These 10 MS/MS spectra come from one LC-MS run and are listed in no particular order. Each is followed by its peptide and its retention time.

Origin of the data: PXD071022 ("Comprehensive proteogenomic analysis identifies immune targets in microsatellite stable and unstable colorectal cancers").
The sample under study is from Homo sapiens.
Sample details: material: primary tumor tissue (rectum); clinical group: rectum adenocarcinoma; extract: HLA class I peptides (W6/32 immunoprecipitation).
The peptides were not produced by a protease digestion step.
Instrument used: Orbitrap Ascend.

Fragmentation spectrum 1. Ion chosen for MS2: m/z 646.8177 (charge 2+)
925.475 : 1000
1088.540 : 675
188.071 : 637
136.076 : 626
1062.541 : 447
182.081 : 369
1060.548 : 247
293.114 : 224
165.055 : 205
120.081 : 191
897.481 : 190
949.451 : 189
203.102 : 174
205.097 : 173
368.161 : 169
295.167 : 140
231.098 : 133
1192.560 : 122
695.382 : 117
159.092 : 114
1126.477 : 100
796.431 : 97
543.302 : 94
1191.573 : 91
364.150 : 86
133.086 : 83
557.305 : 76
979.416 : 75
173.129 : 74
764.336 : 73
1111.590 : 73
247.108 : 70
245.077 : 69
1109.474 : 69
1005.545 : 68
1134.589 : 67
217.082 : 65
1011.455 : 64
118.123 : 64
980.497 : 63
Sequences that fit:
- TELGRPAAEYW | 99%
Peaks accounted for:
- 136.076: imm Y
- 159.092: imm W
- 203.102: a2
- 205.097: y1
- 231.098: b2
- 293.114: int(EY)
- 364.150: int(AEY)
- 368.161: y2
- 557.305: b5
- 796.431: b8
- 897.481: a9
- 925.475: b9
- 949.451: y8
- 1060.548: a10
- 1062.541: y9
- 1088.540: b10
- 1191.573: y10
Retention time: 76.9 min

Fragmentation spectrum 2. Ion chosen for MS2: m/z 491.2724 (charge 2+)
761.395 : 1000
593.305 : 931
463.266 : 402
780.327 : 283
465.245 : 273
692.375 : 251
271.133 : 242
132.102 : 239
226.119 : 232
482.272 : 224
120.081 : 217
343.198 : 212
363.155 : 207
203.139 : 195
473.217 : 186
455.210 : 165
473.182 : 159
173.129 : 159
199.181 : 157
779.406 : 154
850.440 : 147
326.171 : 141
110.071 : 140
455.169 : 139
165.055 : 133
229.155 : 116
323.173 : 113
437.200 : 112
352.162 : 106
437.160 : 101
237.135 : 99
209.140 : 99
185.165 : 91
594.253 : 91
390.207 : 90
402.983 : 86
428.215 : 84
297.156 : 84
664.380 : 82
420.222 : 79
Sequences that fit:
- HVDLQVSAL | 99%
Peaks accounted for:
- 110.071: imm H
- 132.102: y1
- 203.139: y2
- 209.140: a2
- 237.135: b2
- 297.156: b5++
- 352.162: b3
- 390.207: b7++
- 465.245: b4
- 593.305: b5
- 664.380: a6
- 692.375: b6
- 761.395: b7-H2O
- 779.406: b7
- 850.440: b8
Retention time: 72.3 min

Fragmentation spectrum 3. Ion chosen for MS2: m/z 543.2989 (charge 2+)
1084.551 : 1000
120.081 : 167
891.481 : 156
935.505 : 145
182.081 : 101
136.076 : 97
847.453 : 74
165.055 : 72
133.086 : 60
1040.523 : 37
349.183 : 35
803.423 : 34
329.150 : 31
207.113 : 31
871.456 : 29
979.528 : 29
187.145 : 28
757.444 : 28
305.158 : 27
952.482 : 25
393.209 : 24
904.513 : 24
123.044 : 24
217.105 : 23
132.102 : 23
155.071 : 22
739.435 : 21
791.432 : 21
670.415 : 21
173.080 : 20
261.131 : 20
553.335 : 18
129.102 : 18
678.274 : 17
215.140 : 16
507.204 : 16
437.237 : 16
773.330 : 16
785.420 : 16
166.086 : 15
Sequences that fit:
- LTDKLVSFY | 99%
Peaks accounted for:
- 120.081: imm F
- 136.076: imm Y
- 182.081: y1
- 187.145: a2
- 215.140: b2
- 329.150: y2
- 553.335: b5-H2O
- 670.415: b6
- 739.435: b7-H2O
- 757.444: b7
- 871.456: y7
- 904.513: b8
Retention time: 86.3 min

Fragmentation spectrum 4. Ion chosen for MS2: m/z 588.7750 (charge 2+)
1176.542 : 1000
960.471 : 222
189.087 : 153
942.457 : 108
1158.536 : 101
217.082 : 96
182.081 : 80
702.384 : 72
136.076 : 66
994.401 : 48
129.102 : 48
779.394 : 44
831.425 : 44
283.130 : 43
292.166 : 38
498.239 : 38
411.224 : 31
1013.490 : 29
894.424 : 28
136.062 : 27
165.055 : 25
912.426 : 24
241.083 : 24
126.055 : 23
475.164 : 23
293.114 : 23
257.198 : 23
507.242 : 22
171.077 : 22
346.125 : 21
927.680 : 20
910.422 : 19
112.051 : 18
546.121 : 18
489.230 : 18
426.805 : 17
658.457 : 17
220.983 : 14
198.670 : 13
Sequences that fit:
- SEEEYKKTY | 99%
Peaks accounted for:
- 136.076: imm Y
- 182.081: y1
- 189.087: a2
- 217.082: b2
- 283.130: y2
- 346.125: b3
- 411.224: y3
- 475.164: b4
- 489.230: b8-H2O++
- 498.239: b8++
- 702.384: y5
- 831.425: y6
- 894.424: b7
- 942.457: y7-H2O
- 960.471: y7
- 1176.542: precursor
Retention time: 21.3 min

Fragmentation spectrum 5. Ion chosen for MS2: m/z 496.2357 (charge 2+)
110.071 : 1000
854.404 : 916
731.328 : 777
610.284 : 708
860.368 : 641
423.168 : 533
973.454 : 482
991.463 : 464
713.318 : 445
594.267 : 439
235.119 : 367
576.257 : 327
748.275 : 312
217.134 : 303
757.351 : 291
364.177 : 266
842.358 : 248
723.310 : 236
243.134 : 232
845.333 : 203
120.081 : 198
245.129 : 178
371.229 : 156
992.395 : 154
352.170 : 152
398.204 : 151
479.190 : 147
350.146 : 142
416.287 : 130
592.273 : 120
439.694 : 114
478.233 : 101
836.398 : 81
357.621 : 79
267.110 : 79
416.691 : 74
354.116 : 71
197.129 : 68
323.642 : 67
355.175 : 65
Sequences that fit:
- HPFPDHEL | 99%
Peaks accounted for:
- 110.071: imm H
- 120.081: imm F
- 217.134: int(PF-CO)
- 235.119: b2
- 243.134: y2-H2O
- 245.129: int(PF)
- 267.110: int(HE)
- 350.146: int(PDH)
- 364.177: b3-H2O
- 398.204: y3
- 479.190: int(PDHE)
- 576.257: b5-H2O
- 592.273: y5-H2O
- 594.267: b5
- 610.284: y5
- 713.318: b6-H2O
- 723.310: int(PFPDHE)
- 731.328: b6
- 757.351: y6
- 836.398: y7-H2O
- 842.358: b7-H2O
- 854.404: y7
- 860.368: b7
- 991.463: precursor
Retention time: 47.1 min

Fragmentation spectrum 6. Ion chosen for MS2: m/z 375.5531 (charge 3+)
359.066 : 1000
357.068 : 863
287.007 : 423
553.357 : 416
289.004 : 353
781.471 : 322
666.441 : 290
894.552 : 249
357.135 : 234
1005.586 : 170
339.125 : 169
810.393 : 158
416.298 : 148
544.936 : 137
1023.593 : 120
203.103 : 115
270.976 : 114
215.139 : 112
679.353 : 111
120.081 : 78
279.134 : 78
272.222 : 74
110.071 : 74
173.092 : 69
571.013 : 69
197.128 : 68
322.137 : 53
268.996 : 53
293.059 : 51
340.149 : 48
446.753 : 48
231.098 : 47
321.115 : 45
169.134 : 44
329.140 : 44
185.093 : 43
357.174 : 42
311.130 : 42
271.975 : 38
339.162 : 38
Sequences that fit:
- TELDLHKRL | 99%
Peaks accounted for:
- 110.071: imm H
- 203.103: a2
- 231.098: b2
- 416.298: y3
- 553.357: y4
- 666.441: y5
- 781.471: y6
- 894.552: y7
- 1005.586: y8-H2O
- 1023.593: y8
Retention time: 44.7 min

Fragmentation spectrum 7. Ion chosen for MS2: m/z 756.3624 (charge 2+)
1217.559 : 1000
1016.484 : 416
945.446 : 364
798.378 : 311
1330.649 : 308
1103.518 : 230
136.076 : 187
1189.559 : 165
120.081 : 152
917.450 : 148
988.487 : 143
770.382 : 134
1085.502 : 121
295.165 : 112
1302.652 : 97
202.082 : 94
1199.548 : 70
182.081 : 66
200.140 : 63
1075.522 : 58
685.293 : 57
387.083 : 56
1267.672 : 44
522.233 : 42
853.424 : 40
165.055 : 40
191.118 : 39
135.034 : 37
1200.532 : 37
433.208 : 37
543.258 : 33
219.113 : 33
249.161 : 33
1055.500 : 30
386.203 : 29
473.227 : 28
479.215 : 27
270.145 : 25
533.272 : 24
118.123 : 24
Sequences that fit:
- YSDRYIFASNLY | 99%
Peaks accounted for:
- 120.081: imm F
- 136.076: imm Y
- 182.081: y1
- 191.118: int(FA-CO)
- 202.082: int(SN)
- 219.113: int(FA)
- 295.165: y2
- 386.203: int(ASNL)
- 473.227: b7++
- 479.215: y4-NH3
- 522.233: b4
- 543.258: b9-H2O++
- 685.293: b5
- 770.382: a6
- 798.378: b6
- 917.450: a7
- 945.446: b7
- 988.487: a8
- 1016.484: b8
- 1075.522: a9
- 1085.502: b9-H2O
- 1103.518: b9
- 1189.559: a10
- 1199.548: b10-H2O
- 1200.532: b10-NH3
- 1217.559: b10
- 1302.652: a11
- 1330.649: b11
Retention time: 95.6 min

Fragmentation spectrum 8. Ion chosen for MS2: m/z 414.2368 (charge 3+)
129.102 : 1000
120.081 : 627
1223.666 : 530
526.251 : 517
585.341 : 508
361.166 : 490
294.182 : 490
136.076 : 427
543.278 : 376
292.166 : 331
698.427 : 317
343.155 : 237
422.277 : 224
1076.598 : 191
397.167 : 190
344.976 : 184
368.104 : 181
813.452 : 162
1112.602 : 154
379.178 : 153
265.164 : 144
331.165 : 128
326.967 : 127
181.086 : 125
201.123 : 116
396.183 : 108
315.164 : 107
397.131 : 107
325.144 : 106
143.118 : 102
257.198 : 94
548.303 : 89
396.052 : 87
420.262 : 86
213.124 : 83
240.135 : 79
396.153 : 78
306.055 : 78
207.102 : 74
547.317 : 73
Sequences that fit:
- KEGLDIYKKF | 99%
Peaks accounted for:
- 120.081: imm F
- 136.076: imm Y
- 240.135: b2-H2O
- 257.198: int(KK)
- 292.166: int(YK)
- 294.182: y2
- 315.164: b3
- 420.262: int(YKK)
- 422.277: y3
- 526.251: b5-NH3
- 543.278: b5
- 585.341: y4
- 698.427: y5
- 813.452: y6
- 1112.602: y9
Retention time: 59.9 min

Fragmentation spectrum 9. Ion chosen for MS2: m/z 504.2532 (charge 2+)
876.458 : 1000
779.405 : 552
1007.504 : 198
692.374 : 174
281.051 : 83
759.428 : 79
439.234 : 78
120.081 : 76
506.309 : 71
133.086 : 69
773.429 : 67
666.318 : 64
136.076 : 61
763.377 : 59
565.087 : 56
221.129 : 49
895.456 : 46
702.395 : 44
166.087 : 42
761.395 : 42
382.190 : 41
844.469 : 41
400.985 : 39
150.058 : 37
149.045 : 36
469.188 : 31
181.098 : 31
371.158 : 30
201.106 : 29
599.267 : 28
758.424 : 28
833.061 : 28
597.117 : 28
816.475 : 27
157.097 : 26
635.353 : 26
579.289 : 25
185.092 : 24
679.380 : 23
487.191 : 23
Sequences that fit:
- MPSGEFARI | 99%
Peaks accounted for:
- 120.081: imm F
- 157.097: int(PS-CO)
- 185.092: int(PS)
- 201.106: a2
- 371.158: int(PSGE)
- 506.309: y4
- 635.353: y5
- 692.374: y6
- 761.395: y7-H2O
- 779.405: y7
- 876.458: y8
- 1007.504: precursor
Retention time: 69.2 min

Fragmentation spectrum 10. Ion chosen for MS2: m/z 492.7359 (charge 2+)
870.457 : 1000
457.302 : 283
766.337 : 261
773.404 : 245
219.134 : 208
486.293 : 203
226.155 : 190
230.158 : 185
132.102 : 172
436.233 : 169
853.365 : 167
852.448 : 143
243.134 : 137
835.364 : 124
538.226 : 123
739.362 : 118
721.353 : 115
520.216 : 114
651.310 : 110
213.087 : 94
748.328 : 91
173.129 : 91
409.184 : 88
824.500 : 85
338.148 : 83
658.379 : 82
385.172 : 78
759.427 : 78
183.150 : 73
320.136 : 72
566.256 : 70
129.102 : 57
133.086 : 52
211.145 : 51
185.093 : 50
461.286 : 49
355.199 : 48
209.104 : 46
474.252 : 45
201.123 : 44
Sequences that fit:
- EAHAELDSL | 99%
Peaks accounted for:
- 132.102: y1
- 201.123: y2-H2O
- 219.134: y2
- 320.136: b3-H2O
- 338.148: b3
- 409.184: b4
- 520.216: b5-H2O
- 538.226: b5
- 651.310: b6
- 748.328: b7-H2O
- 766.337: b7
- 835.364: b8-H2O
- 853.365: b8
Retention time: 53.8 min